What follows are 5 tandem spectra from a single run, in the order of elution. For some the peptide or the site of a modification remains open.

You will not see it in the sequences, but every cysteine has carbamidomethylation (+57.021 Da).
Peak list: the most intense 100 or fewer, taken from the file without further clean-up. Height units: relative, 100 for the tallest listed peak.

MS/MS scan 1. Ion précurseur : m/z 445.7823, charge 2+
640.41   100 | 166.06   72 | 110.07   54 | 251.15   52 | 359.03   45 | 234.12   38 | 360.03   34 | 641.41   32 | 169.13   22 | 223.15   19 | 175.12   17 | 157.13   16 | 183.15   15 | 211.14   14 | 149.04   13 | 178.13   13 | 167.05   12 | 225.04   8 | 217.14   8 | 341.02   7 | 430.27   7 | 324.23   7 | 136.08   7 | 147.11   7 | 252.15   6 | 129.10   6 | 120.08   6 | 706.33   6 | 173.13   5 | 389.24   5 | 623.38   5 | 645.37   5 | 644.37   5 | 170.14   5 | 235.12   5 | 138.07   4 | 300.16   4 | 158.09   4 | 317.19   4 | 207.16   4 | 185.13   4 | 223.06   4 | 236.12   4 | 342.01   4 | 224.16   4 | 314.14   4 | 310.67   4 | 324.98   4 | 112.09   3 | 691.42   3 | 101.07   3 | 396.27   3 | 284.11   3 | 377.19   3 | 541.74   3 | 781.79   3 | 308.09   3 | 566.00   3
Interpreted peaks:
- H immonium, 110.07
- R-NH3 immonium, 112.09
- internal LA-CO, 157.13
- y1-NH3, 158.09
- y1, 175.12
- internal PI-CO, 183.15
- internal LA, 185.13
- internal PI, 211.14
- a2, 223.15
- a2 13C, 224.16
- b2, 251.15
- b2 13C, 252.15
- y3-NH3, 300.16
- y3, 317.19
- internal PIL, 324.23
- y7²⁺, 389.24
- y4, 430.27
- y6-NH3, 623.38
- y6, 640.41
- y6 13C, 641.41
Candidate: IHPILAAR
Estimated probability: 85%
Competing matches: nothing close
Elemental formula: C41H71N13O9
Precursor error: +0.3 ppm
Protein: Major facilitator superfamily (MFS) profile domain-containing protein (DASC09_033070, A0AAV5QMF7)
Protein positions: 358-365

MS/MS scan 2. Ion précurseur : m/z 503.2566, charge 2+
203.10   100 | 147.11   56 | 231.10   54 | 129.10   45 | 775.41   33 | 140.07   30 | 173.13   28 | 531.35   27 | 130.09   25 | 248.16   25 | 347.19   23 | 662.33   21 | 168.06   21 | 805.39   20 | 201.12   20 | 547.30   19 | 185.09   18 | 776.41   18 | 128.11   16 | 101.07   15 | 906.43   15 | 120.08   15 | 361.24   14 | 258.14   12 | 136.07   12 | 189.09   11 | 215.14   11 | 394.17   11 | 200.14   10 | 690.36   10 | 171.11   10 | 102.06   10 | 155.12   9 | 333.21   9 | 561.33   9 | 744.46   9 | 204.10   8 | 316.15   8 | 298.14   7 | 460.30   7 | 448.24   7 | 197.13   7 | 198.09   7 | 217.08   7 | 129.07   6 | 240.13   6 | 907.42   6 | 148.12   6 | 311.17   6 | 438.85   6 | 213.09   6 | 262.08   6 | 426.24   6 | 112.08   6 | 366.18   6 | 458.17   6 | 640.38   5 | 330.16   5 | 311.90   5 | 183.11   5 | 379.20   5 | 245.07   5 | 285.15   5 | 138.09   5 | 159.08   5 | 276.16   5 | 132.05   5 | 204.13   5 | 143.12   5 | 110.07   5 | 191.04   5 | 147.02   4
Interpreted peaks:
- E immonium, 102.06
- y1-H2O, 129.10
- y1-NH3, 130.09
- y1, 147.11
- y1 13C, 148.12
- a2, 203.10
- a2 13C, 204.10
- b2-H2O, 213.09
- b2, 231.10
- y2-H2O, 258.14
- y2, 276.16
- internal DTV-H2O, 298.14
- internal DTV, 316.15
- y3-NH3, 330.16
- y3, 347.19
- y7-H2O²⁺, 379.20
- y5, 547.30
- y6, 662.33
- y7, 775.41
Candidate: TELDTVAEK
Estimated probability: 95%
Competing matches: nothing close
Elemental formula: C42H72N10O18
Precursor error: -3.9 ppm

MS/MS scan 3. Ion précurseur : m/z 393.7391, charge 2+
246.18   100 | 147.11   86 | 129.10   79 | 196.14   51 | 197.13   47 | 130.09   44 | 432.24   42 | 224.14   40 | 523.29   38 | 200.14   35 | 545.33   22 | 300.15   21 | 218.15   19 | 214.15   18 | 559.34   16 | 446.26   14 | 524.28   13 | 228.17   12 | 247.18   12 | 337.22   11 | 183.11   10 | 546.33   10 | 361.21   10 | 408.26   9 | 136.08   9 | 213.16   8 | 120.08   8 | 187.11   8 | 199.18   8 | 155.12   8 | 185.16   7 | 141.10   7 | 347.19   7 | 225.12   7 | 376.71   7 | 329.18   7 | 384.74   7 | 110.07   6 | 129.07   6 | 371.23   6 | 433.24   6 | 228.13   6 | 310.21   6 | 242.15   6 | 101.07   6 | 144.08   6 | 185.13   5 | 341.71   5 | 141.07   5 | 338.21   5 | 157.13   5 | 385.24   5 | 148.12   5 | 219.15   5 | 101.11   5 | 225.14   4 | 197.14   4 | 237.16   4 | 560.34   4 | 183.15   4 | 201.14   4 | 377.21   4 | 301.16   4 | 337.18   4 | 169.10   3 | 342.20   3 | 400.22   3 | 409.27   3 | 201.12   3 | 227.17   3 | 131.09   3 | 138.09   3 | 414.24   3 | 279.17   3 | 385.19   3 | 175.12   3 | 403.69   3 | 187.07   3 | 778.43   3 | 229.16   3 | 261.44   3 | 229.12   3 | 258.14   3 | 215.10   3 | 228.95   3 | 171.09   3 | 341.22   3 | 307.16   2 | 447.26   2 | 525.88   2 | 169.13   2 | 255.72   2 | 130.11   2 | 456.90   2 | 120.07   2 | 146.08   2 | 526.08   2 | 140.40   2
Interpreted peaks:
- a1, 101.07
- K immonium, 101.11
- y1-H2O, 129.10
- y1-NH3, 130.09
- y1-H2O 13C, 130.11
- y1-NH3 13C, 131.09
- y1, 147.11
- y1 13C, 148.12
- internal IA-CO, 157.13
- internal IA, 185.13
- internal AD, 187.07
- internal DV-CO, 187.11
- internal LI-CO, 199.18
- a2, 214.15
- internal DV, 215.10
- b2-H2O, 224.14
- b2-NH3, 225.12
- b2-H2O 13C, 225.14
- internal LI, 227.17
- y2-H2O, 228.17
- y2-NH3, 229.16
- b2, 242.15
- y2, 246.18
- y2 13C, 247.18
- internal IAD, 300.15
- internal IAD 13C, 301.16
- b3-H2O, 337.22
- b3-NH3, 338.21
- y3, 361.21
- precursor-H2O²⁺, 384.74
- precursor-H2O²⁺ 13C, 385.24
- b4-H2O, 408.26
- b4-H2O 13C, 409.27
- y4-H2O, 414.24
- y4, 432.24
- y4 13C, 433.24
- b5-H2O, 523.29
- b5-H2O 13C, 524.28
- y5, 545.33
- y5 13C, 546.33
Candidate: QLIADVK
Estimated probability: 90%
Competing matches: nothing close
Elemental formula: C35H63N9O11
Precursor error: -1.3 ppm

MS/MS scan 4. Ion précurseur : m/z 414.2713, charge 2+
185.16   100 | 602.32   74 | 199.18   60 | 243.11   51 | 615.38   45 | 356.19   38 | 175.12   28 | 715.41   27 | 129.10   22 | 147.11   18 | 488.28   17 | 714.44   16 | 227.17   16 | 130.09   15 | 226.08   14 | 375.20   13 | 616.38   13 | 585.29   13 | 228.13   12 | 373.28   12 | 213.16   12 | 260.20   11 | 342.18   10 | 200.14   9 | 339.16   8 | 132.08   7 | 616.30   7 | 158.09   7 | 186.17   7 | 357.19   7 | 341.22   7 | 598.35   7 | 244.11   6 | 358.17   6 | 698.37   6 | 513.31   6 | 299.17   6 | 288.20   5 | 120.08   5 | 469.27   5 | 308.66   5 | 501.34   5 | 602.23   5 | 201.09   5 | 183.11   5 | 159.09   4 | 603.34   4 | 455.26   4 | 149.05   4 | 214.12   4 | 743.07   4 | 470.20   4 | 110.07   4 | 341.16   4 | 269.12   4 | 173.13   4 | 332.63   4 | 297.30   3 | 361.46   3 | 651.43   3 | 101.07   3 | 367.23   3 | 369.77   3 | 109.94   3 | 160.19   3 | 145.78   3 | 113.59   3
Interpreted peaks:
- Q immonium, 101.07
- y1-H2O, 129.10
- y1-NH3, 130.09
- y1, 147.11
- a2, 185.16
- a2 13C, 186.17
- b2, 213.16
- y2, 260.20
- internal VNQ, 342.18
- internal NQL, 356.19
- internal NQL 13C, 357.19
- y3, 373.28
- b4, 455.26
- internal NQLL, 469.27
- y4, 501.34
- y5-NH3, 598.35
- y5, 615.38
- y5 13C, 616.38
Candidate: LVNQLLK
Estimated probability: 95%
Competing matches: nothing close
Elemental formula: C38H70N10O10
Precursor error: +0.5 ppm

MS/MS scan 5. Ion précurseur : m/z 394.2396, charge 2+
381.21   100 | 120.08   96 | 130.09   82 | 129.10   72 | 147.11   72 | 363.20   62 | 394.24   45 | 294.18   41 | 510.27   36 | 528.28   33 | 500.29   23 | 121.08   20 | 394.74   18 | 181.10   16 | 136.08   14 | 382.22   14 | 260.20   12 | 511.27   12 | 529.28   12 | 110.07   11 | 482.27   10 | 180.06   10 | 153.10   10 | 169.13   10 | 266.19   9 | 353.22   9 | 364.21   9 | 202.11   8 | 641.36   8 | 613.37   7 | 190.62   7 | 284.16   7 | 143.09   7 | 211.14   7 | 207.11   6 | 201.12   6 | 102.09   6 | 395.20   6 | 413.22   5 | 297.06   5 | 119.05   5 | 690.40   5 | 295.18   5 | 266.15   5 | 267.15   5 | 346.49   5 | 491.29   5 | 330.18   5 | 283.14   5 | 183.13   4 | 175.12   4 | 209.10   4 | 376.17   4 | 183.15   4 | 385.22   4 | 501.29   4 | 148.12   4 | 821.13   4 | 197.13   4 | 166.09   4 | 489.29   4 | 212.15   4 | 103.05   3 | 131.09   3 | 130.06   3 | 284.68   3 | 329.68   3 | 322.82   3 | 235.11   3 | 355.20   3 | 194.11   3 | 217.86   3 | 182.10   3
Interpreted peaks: none
Candidate: unidentified

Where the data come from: Protease: trypsin. The measurements used Q Exactive as the mass spectrometer and HCD for fragmentation.